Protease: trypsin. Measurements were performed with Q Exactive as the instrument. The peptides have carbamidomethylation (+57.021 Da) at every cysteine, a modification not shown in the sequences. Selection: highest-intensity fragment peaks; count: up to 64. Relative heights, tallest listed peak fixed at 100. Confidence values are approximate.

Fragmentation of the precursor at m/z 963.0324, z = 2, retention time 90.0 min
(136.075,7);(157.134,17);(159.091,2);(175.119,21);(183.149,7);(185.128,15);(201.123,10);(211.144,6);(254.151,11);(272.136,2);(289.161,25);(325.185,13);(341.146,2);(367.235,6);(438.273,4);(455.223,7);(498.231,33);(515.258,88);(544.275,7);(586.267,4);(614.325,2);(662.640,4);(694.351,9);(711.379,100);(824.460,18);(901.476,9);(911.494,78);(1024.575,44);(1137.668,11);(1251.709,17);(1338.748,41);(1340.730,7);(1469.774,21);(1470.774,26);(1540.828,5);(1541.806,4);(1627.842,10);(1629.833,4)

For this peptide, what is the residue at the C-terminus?
It is arginine (R).

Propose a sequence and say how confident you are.
1. ALLSAMSNLISLPVPENR - 99%

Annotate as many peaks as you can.
| m/z | ion |
|---|---|
| 157.134 | a2 |
| 175.119 | y1 |
| 183.149 | int. LP-CO |
| 185.128 | b2 |
| 201.123 | int. LS |
| 211.144 | int. LP |
| 272.136 | y2-NH3 |
| 289.161 | y2 |
| 341.146 | int. PEN |
| 367.235 | b4-H2O |
| 438.273 | b5-H2O |
| 498.231 | y4-NH3 |
| 515.258 | y4 |
| 614.325 | y5 |
| 694.351 | y6-NH3 |
| 711.379 | y6 |
| 824.460 | y7 |
| 901.476 | b9 |
| 911.494 | y8 |
| 1024.575 | y9 |
| 1137.668 | y10 |
| 1251.709 | y11 |
| 1338.748 | y12 |
| 1469.774 | y13 |
| 1470.774 | y13 iso1 |
| 1540.828 | y14 |
| 1627.842 | y15 |

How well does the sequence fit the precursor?
The deviation from the calculated m/z of 963.0299 is +2.6 ppm.

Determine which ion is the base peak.
The ion at m/z 711.379 is y6, corresponding to the last 6 residues (PVPENR), charge 1+.